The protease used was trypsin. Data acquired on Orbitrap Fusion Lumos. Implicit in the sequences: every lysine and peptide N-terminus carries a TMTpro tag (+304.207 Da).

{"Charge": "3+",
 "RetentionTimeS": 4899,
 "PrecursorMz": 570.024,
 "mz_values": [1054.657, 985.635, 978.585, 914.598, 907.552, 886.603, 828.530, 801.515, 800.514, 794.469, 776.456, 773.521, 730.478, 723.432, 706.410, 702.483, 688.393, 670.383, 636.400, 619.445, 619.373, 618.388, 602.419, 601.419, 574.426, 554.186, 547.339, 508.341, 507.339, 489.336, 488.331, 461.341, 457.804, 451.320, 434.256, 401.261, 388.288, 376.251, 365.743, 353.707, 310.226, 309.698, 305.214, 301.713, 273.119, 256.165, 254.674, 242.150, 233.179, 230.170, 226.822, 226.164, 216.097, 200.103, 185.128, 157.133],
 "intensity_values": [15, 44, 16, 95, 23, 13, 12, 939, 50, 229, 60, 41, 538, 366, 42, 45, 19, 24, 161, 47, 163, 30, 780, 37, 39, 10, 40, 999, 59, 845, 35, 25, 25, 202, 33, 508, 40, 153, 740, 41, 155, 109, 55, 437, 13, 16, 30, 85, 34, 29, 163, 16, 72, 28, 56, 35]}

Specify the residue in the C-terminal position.
K (lysine).

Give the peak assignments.
int. AL-CO at 157.133, int. AL at 185.128, int. QA at 200.103, int. SQ at 216.097, y1(2+) at 226.164, int. LQ at 242.150, y2(2+) at 254.674, int. ALA at 256.165, int. SQG at 273.119, cleaved tag at 305.214, y4-NH3(2+) at 353.707, b1 at 376.251, y1 at 451.320, a2 at 461.341, b2 at 489.336, y2 at 508.341, a3 at 574.426, b3 at 602.419, y3-H2O at 618.388, y3-NH3 at 619.373, y3 at 636.400, a4 at 702.483, y4-NH3 at 706.410, y4 at 723.432, b4 at 730.478, a5 at 773.521, y5-H2O at 776.456, y5 at 794.469, b5 at 801.515, a6 at 886.603, y6 at 907.552, b6 at 914.598, y7 at 978.585, b7 at 985.635, b8-H2O at 1054.657

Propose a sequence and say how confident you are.
ALLQALASQGK
Probability: 99%

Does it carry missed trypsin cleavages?
Missed sites: 0.

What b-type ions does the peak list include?
b1, b2, b3, b4, b5, b6 and b7.

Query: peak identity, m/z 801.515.
Peak m/z 801.515 -> b5: the first 5 residues (ALLQA), charge 1+.